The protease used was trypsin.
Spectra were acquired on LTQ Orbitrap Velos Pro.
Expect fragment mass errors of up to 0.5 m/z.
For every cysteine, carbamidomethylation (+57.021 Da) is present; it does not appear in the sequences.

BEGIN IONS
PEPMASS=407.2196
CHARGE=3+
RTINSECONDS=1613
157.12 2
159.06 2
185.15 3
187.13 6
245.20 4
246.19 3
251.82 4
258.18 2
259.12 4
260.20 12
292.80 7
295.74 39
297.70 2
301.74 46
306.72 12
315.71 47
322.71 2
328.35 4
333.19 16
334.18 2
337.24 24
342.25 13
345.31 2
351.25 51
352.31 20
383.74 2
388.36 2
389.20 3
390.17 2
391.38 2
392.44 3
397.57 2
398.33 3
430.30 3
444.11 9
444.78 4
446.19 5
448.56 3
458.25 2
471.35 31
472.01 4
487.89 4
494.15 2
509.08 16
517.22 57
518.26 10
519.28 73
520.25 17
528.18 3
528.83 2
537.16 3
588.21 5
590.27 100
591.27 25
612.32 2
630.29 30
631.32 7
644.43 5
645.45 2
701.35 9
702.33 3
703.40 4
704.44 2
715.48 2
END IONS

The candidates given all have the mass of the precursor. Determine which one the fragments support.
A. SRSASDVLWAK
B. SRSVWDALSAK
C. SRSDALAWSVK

SRSDALAWSVK, listed as C. Matches among the b and y ions: 7 for A, 5 for B and 19 for C.

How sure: confident, 99%
Fragment assignments: y3 +SVK 333.19; y4 +W 519.28; y4++ 260.20; y5 +A 590.27; y5++ 295.74; y6 +L 703.40; b4 446.19; b5 +A 517.22; b5++ 259.12; b6 +L 630.29; b6++ 315.71; b7 +A 701.35; b7++ 351.25; b8++ +W 444.11; b9++ +S 487.89; b6-H2O 612.32; b6-H2O++ 306.72; b7-H2O++ 342.25; imm. W 159.06; b5 M+1 518.26; y4 M+1 520.25; y5 M+1 591.27; b6 M+1 631.32; b7 M+1 702.33; y6 M+1 704.44